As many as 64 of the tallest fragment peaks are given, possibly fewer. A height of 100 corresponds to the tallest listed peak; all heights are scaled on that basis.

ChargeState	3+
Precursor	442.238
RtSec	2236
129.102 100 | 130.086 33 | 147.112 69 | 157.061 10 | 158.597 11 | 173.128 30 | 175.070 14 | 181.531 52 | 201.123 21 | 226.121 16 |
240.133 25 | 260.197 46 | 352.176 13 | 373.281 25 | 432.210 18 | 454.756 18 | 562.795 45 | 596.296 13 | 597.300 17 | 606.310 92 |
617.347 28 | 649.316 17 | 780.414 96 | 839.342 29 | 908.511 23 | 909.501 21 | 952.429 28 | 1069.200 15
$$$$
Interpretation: ISSEKYEDLLK
Conf.: firm, 99%
PTMs: none
Chemical formula: C59H97N13O21
Theoretical neutral mass: 1323.6922 Da
Matched intensity: 77%
Backbone bonds with an ion: 8 of 10
Precursor neutral mass: 1323.692 Da
Order taken from the database: S3-E4, E7-D8
Peak identities: 129.102: y1-H2O, 130.086: y1-NH3, 147.112: y1, 157.061: int. SS-H2O, 173.128: a2, 175.070: int. SS, 201.123: b2, 260.197: y2, 373.281: y3, 432.210: int. SSEK, 454.756: y7++, 562.795: y9++, 597.300: y10-H2O++, 606.310: y10++, 617.347: y5, 780.414: y6, 908.511: y7, 952.429: b8

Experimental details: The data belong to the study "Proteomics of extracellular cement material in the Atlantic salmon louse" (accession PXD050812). The sample derives from Lepeophtheirus salmonis. Sample details: material: cement (egg string material); time: adult female; extract: SDS-PAGE gel band at 100 kDa. enzyme=trypsin. Tandem mass spectra were obtained on Orbitrap Eclipse by means of HCD fragmentation.